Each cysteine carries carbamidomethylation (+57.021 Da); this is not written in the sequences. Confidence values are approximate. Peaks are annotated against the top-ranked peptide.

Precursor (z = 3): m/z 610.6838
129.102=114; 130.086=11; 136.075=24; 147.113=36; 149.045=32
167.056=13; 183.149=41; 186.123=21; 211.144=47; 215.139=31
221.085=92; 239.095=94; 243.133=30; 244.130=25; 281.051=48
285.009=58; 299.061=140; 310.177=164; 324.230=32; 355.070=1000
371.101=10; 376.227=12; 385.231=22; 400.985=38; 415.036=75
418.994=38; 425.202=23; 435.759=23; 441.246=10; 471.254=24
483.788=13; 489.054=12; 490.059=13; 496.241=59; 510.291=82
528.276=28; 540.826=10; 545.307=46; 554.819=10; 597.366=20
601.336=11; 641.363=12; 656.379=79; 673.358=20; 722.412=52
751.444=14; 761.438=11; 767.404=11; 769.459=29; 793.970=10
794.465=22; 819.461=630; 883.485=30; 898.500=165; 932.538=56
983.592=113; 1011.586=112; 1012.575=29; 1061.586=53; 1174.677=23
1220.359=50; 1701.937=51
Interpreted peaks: 147.11: y1; 310.18: y2; 425.20: y3; 496.24: y4; 722.41: y6; 819.46: y7; 932.54: y8; 1061.59: y9; 1174.68: y10; 793.97: y15(2+); 1701.94: y16; 244.13: b2; 471.25: b5; 528.28: b6; 656.38: b7; 769.46: b8; 385.23: b8(2+); 898.50: b9; 1011.59: b10; 554.82: b11(2+); 129.10: y1-H2O; 130.09: y1-NH3; 751.44: b8-H2O; 376.23: b8-H2O(2+); 441.25: b9-NH3(2+); 983.59: a10; 183.15: internal-IP-CO; 186.12: internal-GK; 211.14: internal-IP; 215.14: internal-LE-CO; 243.13: internal-LE; 324.23: internal-IPL; 510.29: internal-PLLAD; 673.36: internal-PLLADY; 136.08: Y immonium
Best hit: KDGGLGKLEIPLLADYK
ID confidence: very high, 99%
Modifications: none | Chemical formula: C84H140N20O25 | Calculated monoisotopic mass: 1829.0299 Da | Explained intensity: 54% | Cleavages seen: 13 of 16 | Source protein: thioredoxin-dependent peroxiredoxin (LOC113495017, A0A7E5VM30) | Species: Trichoplusia ni | Precursor neutral mass: 1829.030 Da | Stretches of unproven order: G3-L5

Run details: Species listed for the study: Spodoptera frugiperda and Trichoplusia ni. Experimental condition: strain: High Five; material: cells; extract: tryptic peptides, high pH reversed-phase prefractionated; method: MaxQuant Andromeda peak list, HCD FTMS. Enzyme: trypsin. These are deconvoluted peaks, so an ion of higher charge, the precursor included, can appear at its 1+ m/z.